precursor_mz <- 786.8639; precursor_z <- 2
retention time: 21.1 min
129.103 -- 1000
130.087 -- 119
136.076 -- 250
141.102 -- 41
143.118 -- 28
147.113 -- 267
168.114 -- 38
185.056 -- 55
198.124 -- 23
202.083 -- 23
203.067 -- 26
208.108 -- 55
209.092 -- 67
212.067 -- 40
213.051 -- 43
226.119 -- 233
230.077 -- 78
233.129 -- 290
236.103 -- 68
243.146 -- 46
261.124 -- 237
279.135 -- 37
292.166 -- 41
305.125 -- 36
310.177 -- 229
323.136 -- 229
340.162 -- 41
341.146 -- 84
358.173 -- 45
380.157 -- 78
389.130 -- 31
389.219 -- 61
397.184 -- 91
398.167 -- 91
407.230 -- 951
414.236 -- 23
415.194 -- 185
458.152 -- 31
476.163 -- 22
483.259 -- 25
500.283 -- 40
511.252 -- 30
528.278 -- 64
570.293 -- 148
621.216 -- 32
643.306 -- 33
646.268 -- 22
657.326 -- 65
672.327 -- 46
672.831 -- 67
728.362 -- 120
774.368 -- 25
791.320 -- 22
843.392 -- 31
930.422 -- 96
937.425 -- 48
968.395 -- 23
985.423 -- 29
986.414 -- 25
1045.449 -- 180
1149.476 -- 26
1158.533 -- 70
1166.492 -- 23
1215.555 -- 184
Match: DNKGIDSDASYPYK, 0.99
PTMs: none | Formula: C68H101N17O26 | Theoretical neutral mass: 1571.7104 Da | Precursor error: +1.8 ppm | Intensity explained: 83% | Protein: Cathepsin S (CTSS, P25774) | Protein positions: 194-207 | Species: Homo sapiens | Observed mass: 1571.713 Da | Order taken from the database: D1-N2
Explained peaks:
y1-H2O 129.103
y1-NH3 130.087
imm(Y) 136.076
y1 147.113
internal DS-H2O 185.056
a2 202.083
internal DS 203.067
b2-H2O 212.067
b2-NH3 213.051
b2 230.077
internal YP-CO 233.129
internal NK 243.146
internal YP 261.124
y2-H2O 292.166
y2 310.177
b3-H2O 340.162
b3-NH3 341.146
b3 358.173
internal DSDA 389.130
y3-H2O 389.219
b4-H2O 397.184
b4-NH3 398.167
y3 407.230
internal KGID 414.236
b4 415.194
a5 500.283
b5-NH3 511.252
b5 528.278
y4 570.293
b6 643.306
y5 657.326
y12++ 672.327
y12++ iso1 672.831
y6 728.362
y7 843.392
y8 930.422
b10-H2O 985.423
b10-NH3 986.414
y9 1045.449
b11-NH3 1149.476
y10 1158.533
b11 1166.492
y11 1215.555

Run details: Sampled organism(s): Homo sapiens. The study asks why the celiac disease associated HLA-DQ variants DQ2.5, DQ2.2 and DQ7.5 carry different disease risks by comparing the self-peptides they present. HLA-DQ molecules were affinity purified from nine EBV-transformed B-lymphoblastoid cell lines, three per DQ type, and the bound peptides were eluted. Each cell line had two biological experiments, each run in triplicate by LC-MS/MS, for label-free relative quantification and binding motif analysis. The sample: strain: EBV-transformed B-lymphoblastoid cell line; material: cells; medium: RPMI with 10% fetal calf serum; extract: HLA-DQ bound peptides, anti-DQ affinity purification and acid elution; method: nano-LC C18, Q Exactive data-dependent acquisition, positive mode. Fragmentation used: HCD.